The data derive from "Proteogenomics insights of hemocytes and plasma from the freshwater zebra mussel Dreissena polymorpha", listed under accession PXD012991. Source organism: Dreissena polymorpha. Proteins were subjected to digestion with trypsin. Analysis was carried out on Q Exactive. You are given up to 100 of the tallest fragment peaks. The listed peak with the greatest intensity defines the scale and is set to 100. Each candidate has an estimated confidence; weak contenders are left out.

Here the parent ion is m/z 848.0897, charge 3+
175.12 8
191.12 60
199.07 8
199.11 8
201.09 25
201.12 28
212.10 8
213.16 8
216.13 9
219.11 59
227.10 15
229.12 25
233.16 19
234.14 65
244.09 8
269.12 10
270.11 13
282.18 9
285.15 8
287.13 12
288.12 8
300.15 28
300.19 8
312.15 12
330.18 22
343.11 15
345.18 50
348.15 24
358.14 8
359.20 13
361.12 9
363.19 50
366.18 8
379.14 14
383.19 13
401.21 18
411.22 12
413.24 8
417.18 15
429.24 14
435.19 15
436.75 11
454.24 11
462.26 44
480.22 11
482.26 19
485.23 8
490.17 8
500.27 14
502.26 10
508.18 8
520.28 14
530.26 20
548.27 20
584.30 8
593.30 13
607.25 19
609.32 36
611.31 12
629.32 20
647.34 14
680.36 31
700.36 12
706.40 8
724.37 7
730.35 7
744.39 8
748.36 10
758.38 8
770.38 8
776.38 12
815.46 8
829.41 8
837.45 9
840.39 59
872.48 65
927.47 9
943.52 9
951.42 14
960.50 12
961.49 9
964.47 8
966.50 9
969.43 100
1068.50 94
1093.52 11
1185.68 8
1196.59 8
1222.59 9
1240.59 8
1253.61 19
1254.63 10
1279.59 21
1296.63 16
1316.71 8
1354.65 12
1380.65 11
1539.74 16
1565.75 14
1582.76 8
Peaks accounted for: -
Proposed peptide: no peptide assigned
Precursor neutral mass: 2541.247 Da